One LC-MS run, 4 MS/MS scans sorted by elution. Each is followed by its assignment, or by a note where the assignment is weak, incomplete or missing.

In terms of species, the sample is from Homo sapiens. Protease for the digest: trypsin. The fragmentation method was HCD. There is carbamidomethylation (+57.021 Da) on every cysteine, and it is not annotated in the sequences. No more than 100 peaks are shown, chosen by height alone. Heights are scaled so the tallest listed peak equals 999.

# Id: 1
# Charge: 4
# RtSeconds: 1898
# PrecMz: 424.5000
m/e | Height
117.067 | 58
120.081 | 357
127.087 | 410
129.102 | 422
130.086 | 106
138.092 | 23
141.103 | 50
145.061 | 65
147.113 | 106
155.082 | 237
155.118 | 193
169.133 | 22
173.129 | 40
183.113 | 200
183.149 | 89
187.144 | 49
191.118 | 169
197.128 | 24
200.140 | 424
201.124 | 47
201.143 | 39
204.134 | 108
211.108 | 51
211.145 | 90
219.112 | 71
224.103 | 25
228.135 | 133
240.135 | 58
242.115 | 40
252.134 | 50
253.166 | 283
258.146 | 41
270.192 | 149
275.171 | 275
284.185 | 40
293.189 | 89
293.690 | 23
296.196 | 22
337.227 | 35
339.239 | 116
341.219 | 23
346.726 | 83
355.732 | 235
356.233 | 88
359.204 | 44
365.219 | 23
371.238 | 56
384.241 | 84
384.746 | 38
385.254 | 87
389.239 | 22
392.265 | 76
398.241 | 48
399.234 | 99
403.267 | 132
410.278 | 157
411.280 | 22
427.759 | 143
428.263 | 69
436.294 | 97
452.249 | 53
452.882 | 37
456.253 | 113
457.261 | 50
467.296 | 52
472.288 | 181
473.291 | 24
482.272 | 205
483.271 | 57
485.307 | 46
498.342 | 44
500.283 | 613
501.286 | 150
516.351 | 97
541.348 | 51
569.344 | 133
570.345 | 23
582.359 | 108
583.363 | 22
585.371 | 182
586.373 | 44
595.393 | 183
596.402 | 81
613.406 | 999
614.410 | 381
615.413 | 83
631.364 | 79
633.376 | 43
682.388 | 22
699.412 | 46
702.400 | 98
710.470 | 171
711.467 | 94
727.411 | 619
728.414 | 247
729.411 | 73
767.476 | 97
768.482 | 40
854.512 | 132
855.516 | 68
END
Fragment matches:
- 147.113: y1
- 204.134: y2
- 275.171: y3
- 138.092: y3 2+
- 403.267: y4
- 516.351: y5
- 613.406: y6
- 355.732: y7 2+
- 767.476: y8
- 384.241: y8 2+
- 854.512: y9
- 427.759: y9 2+
- 270.192: b2
- 399.234: b3
- 500.283: b4
- 129.102: y1-H2O
- 130.086: y1-NH3
- 258.146: y3-NH3
- 385.254: y4-H2O
- 253.166: b2-NH3
- 127.087: b2-NH3 2+
- 191.118: b3-H2O 2+
- 482.272: b4-H2O
- 702.400: b13-NH3 2+
- 371.238: a3
- 472.288: a4
- 117.067: SG-CO internal
- 145.061: SG internal
- 155.082: GP internal
- 173.129: IS-CO internal
- 183.113: IS-H2O internal
- 183.149: PL-CO internal
- 200.140: KA internal
- 201.124: IS internal
- 211.145: PL internal
- 224.103: SGP-H2O internal
- 242.115: SGP internal
- 252.134: GPP internal
- 339.239: PLK internal
- 365.219: GPPL internal
- 410.278: PLKA internal
- 436.294: PPLK internal
- 467.296: PLKAG internal
- 201.143: KA internal isotope
- 356.233: y7 2+ isotope
- 384.746: y8 2+ isotope
- 411.280: PLKA internal isotope
- 428.263: y9 2+ isotope
- 473.291: a4 isotope
- 483.271: b4-H2O isotope
- 501.286: b4 isotope
- 614.410: y6 isotope
- 615.413: y6 2nd isotope
- 768.482: y8 isotope
- 855.516: y9 isotope
Candidate peptides:
#1 LRETLN(deam)ISGPPLKAGK [moderate]
#2 LRETLNISGPPLKAGK as its M+1 isotope [very low]
Either deamidation, or the instrument picked a heavier isotope.
Neutral mass: 1693.971 Da

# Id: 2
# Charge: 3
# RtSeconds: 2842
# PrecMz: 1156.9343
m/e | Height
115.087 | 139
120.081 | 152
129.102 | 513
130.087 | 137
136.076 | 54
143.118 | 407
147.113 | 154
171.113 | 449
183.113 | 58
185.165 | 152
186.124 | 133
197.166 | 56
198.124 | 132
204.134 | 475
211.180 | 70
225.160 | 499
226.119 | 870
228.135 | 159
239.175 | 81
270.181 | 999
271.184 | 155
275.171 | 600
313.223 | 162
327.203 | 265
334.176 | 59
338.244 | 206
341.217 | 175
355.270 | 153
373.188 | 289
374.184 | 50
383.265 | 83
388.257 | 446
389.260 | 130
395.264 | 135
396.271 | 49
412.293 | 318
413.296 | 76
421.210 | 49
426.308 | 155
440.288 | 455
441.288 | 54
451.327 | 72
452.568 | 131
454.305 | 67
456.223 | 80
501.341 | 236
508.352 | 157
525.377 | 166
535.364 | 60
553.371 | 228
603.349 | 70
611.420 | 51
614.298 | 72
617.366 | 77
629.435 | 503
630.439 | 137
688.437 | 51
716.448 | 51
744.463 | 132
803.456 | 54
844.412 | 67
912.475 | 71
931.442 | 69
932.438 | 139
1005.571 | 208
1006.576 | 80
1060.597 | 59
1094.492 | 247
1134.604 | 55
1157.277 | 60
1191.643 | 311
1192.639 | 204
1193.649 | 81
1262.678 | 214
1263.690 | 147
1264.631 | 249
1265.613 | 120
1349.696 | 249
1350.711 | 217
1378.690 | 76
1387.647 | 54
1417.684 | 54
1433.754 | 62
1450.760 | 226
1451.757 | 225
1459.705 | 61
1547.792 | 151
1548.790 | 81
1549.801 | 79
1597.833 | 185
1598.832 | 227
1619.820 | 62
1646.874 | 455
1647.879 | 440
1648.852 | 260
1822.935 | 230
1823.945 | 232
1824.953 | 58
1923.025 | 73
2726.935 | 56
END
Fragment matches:
- 147.113: y1
- 204.134: y2
- 275.171: y3
- 388.257: y4
- 501.341: y5
- 629.435: y6
- 744.463: y7
- 1005.571: y9
- 1134.604: y10
- 1191.643: y11
- 1262.678: y12
- 1349.696: y13
- 1450.760: y14
- 1597.833: y15
- 1822.935: y17
- 171.113: b2
- 270.181: b3
- 383.265: b4
- 440.288: b5
- 553.371: b6
- 803.456: b8
- 1060.597: b10
- 1547.792: b14
- 1646.874: b15
- 129.102: y1-H2O
- 130.087: y1-NH3
- 186.124: y2-H2O
- 535.364: b6-H2O
- 143.118: a2
- 355.270: a4
- 412.293: a5
- 525.377: a6
- 198.124: PQ-CO internal
- 226.119: PQ internal
- 334.176: GIY internal
- 373.188: PQF internal
- 421.210: GIYS internal
- 426.308: KLLA internal
- 120.081: immonium F
- 136.076: immonium Y
- 271.184: b3 isotope
- 389.260: y4 isotope
- 413.296: a5 isotope
- 441.288: b5 isotope
- 630.439: y6 isotope
- 1006.576: y9 isotope
- 1192.639: y11 isotope
- 1193.649: y11 2nd isotope
- 1263.690: y12 isotope
- 1350.711: y13 isotope
- 1451.757: y14 isotope
- 1548.790: b14 isotope
- 1549.801: b14 2nd isotope
- 1598.832: y15 isotope
- 1647.879: b15 isotope
- 1823.945: y17 isotope
- 1824.953: y17 2nd isotope
Candidate peptides:
#1 GLVLGIYSKEKEDDVPQFTSAGENFDKLLAGK [very high]
Modifications: none
Bond coverage: 23 of 31
Neutral mass: 3467.781 Da

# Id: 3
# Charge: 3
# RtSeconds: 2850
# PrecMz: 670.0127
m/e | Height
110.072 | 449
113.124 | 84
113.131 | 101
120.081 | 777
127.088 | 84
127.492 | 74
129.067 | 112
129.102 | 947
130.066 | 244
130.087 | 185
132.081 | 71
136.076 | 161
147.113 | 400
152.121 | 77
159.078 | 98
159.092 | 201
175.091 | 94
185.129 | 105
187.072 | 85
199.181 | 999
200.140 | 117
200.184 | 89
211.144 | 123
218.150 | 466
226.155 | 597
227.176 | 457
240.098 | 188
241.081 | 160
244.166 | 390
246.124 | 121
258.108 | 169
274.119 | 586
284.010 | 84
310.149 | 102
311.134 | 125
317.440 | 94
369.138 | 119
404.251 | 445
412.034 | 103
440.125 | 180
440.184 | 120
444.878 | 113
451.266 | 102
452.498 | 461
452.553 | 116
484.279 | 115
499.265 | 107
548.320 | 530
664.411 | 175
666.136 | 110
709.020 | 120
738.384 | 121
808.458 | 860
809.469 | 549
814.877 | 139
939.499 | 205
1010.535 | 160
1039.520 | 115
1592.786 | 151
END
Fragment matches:
- 147.113: y1
- 218.150: y2
- 404.251: y4
- 664.411: y6
- 808.458: y8
- 939.499: y9
- 1010.535: y10
- 226.155: b2
- 499.265: b4
- 129.102: y1-H2O
- 130.087: y1-NH3
- 200.140: y2-H2O
- 120.081: immonium F
- 159.092: immonium W
Candidate peptides:
#1 PKSWIEEQAMGSFLSVAK [very high]
Modifications: none
Bond coverage: 9 of 17
Neutral mass: 2007.016 Da

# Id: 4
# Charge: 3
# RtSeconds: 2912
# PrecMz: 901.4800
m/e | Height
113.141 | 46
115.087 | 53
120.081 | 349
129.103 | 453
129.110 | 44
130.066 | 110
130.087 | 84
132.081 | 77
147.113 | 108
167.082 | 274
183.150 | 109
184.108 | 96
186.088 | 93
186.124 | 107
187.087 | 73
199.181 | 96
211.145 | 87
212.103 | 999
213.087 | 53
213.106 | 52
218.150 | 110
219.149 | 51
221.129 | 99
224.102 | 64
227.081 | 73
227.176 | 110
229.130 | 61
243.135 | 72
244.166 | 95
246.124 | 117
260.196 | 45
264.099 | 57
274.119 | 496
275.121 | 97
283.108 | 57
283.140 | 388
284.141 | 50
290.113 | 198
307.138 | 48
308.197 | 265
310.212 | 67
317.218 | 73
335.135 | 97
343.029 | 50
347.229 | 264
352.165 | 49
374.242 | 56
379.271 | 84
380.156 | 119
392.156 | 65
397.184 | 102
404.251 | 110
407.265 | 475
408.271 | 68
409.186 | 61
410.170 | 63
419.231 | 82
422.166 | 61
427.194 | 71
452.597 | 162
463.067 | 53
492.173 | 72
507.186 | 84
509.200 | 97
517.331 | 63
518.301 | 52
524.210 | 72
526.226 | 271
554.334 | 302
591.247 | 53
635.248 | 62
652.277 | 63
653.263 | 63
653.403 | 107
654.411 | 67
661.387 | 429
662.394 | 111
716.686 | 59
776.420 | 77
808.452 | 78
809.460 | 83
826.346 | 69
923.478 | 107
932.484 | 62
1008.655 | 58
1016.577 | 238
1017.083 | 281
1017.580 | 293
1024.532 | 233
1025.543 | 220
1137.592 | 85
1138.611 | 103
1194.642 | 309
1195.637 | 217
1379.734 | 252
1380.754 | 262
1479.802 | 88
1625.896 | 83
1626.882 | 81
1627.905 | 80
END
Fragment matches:
- 147.113: y1
- 260.196: y2
- 347.229: y3
- 517.331: y5
- 661.387: y7
- 776.420: y8
- 923.478: y9
- 1024.532: y10
- 1194.642: y12
- 1379.734: y14
- 1625.896: y16
- 1016.577: y20 2+
- 427.194: b5
- 129.103: y1-H2O
- 130.087: y1-NH3
- 224.102: b3-H2O
- 409.186: b5-H2O
- 410.170: b5-NH3
- 524.210: b6-NH3
- 652.277: b7-H2O
- 653.263: b7-NH3
- 283.140: PNA internal
- 308.197: PPL internal
- 310.212: PLV internal
- 397.184: PNAN internal
- 407.265: PPLV internal
- 419.231: GITF internal
- 526.226: PNANE internal
- 554.334: PPLVF internal
- 653.403: PPLVFV internal
- 120.081: immonium F
- 284.141: PNA internal isotope
- 408.271: PPLV internal isotope
- 654.411: PPLVFV internal isotope
- 662.394: y7 isotope
- 1017.083: y20 2+ isotope
- 1017.580: y20 2+ 2nd isotope
- 1025.543: y10 isotope
- 1195.637: y12 isotope
Candidate peptides:
#1 GSPNANEPPLVFVGKGITFDSGGISIK as its M+1 isotope [high]
Modifications: none
Bond coverage: 13 of 26
Neutral mass: 2701.418 Da (M+1 peak)